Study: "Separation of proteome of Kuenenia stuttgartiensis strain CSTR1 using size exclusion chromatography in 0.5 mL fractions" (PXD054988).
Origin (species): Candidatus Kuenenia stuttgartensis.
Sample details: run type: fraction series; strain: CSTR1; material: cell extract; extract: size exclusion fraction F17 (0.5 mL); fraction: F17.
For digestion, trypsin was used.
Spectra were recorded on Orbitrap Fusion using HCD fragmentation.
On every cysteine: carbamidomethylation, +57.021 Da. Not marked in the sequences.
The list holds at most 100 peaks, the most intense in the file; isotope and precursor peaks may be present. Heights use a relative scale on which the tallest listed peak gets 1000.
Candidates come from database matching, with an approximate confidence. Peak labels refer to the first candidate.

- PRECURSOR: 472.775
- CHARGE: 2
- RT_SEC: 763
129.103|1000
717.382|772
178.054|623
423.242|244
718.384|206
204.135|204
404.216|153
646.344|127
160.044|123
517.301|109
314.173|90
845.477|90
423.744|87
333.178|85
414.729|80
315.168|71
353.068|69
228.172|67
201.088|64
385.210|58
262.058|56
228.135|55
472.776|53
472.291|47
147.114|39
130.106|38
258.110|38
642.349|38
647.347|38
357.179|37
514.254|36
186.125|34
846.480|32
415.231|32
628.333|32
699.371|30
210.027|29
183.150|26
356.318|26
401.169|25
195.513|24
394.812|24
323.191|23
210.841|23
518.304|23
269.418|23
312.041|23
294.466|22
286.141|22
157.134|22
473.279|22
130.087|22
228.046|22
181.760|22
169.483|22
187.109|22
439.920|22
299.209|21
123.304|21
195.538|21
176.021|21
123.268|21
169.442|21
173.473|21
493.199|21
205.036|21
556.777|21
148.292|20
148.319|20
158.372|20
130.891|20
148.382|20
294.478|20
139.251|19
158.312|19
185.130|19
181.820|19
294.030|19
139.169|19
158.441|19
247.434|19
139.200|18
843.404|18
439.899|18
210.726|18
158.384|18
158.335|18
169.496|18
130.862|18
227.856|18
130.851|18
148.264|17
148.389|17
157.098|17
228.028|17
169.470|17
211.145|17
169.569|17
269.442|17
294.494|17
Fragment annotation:
  147.114 y1
  204.135 y2
  333.178 y3
  404.216 y4
  517.301 y5
  646.344 y6
  717.382 y7
  845.477 y8
  423.242 y8++
  228.172 b2
  299.209 b3
  129.103 y1-H2O
  130.087 y1-NH3
  186.125 y2-H2O
  187.109 y2-NH3
  315.168 y3-H2O
  628.333 y6-H2O
  699.371 y7-H2O
  414.729 y8-NH3++
  211.145 b2-NH3
  472.776 parent++
  258.110 int AEG
  314.173 int AEI
  385.210 int AEIA
  130.106 y1-H2O isotope
  415.231 y8-NH3++ isotope
  423.744 y8++ isotope
  473.279 parent++ isotope
  518.304 y5 isotope
  647.347 y6 isotope
  718.384 y7 isotope
  846.480 y8 isotope
Best candidate: VKAEIAEGK
Confidence: 99%
Close rivals: none found
Modifications: none
Elemental formula: C41H73N11O14
Backbone bonds with an ion: 8 of 8
Source protein: peptidylprolyl isomerase (surA, Q1PW67)
Residues: 220-228
Neutral mass: 943.535 Da
Residues the ladder does not order: none